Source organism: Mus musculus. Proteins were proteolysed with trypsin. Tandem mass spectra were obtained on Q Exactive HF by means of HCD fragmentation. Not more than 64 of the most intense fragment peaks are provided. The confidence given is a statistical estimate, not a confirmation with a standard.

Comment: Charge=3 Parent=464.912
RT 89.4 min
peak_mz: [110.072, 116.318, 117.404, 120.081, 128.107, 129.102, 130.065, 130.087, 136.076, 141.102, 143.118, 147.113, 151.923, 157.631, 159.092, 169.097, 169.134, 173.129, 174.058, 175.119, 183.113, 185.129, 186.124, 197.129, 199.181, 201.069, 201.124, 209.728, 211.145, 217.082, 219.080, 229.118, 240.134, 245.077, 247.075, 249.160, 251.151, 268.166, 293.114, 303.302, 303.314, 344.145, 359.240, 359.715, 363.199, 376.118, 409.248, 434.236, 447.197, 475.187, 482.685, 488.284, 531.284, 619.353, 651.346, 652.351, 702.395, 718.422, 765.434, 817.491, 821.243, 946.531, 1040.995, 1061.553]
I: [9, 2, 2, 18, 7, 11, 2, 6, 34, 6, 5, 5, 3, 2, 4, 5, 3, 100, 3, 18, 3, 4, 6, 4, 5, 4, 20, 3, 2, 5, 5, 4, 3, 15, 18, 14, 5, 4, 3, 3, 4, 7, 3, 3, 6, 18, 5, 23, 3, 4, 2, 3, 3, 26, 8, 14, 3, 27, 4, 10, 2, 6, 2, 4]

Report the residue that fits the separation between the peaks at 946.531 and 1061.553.
Measured gap 115.022 versus residue mass 115.027: a match to aspartate (D).

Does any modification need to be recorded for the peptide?
Yes, this peptide carries carbamidomethylation on K8.

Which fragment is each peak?
y1 +R 175.119
y3 +TS 363.199
y4 +A 434.236
y5 +K[Carbamidomethyl] 619.353
y6 +V 718.422
y6^2 359.715
y7 +V 817.491
y7^2 409.248
y8 +E 946.531
y9 +D 1061.553
y9^2 531.284
b2 +SL 201.124
b2-18 183.113
a2 173.129
int(DE-28) 217.082
int(MD-28) 219.080
int(EV) 229.118
int(DE) 245.077
int(MD) 247.075
int(DEV) 344.145
int(MDE) 376.118
int(MDEV) 475.187

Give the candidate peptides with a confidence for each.
SLMDEVVK[Carbamidomethyl]ATSR
P(correct): 90%
Also possible: none